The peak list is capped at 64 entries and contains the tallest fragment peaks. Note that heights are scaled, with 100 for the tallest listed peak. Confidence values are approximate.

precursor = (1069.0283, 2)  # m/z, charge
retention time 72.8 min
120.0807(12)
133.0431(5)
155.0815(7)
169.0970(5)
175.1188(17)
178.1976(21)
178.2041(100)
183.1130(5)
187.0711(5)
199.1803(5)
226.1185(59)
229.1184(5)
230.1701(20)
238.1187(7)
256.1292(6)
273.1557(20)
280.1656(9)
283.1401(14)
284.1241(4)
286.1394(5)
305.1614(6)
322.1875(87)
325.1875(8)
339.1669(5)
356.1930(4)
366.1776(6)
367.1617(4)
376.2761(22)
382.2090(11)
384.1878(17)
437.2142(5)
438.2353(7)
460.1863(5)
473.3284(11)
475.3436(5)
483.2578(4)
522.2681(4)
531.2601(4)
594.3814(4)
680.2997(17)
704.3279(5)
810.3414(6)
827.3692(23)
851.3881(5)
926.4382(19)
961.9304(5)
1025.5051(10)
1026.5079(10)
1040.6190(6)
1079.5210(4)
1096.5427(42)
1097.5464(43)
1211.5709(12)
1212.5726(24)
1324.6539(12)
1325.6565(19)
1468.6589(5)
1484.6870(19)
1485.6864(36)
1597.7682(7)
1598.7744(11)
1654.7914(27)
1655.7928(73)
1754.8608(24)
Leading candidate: TGPQVGLC(cam)LDAVVFGGEDFR (very strong)
Mods: carbamidomethylation on C8; Formula: C94H145N25O30S; Mass error: +5.2 ppm; Share of listed intensity explained: 50%
Peaks accounted for: 120.0807 [immonium F] | 133.0431 [immonium C(cam)] | 175.1188 [y1] | 238.1187 [b3-H2O] | 256.1292 [b3] | 283.1401 [internal GPQ] | 286.1394 [internal DAV] | 305.1614 [y2-NH3] | 322.1875 [y2] | 325.1875 [internal PQV] | 356.1930 [a4] | 366.1776 [b4-H2O] | 367.1617 [b4-NH3] | 382.2090 [internal GPQV] | 384.1878 [b4] | 437.2142 [y3] | 460.1863 [internal C(cam)LDA] | 483.2578 [b5] | 522.2681 [b6-H2O] | 680.2997 [y6] | 810.3414 [y7-NH3] | 827.3692 [y7] | 926.4382 [y8] | 1025.5051 [y9] | 1026.5079 [y9 13C] | 1079.5210 [y10-NH3] | 1096.5427 [y10] | 1097.5464 [y10 13C] | 1211.5709 [y11] | 1324.6539 [y12] | 1325.6565 [y12 13C] | 1484.6870 [y13] | 1597.7682 [y14] | 1598.7744 [y14 13C] | 1654.7914 [y15]

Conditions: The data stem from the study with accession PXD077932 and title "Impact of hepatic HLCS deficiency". Sample: Mus musculus. Experimental condition: run type: fraction series; material: liver; genotype: Hlcs floxed; time: 24 h fasted; tmt mix: eGFP-injected control and iCre-injected Hlcs liver knockout; fraction: 16. Protease used: trypsin. Which instrument and fragmentation? Orbitrap Fusion Lumos and HCD.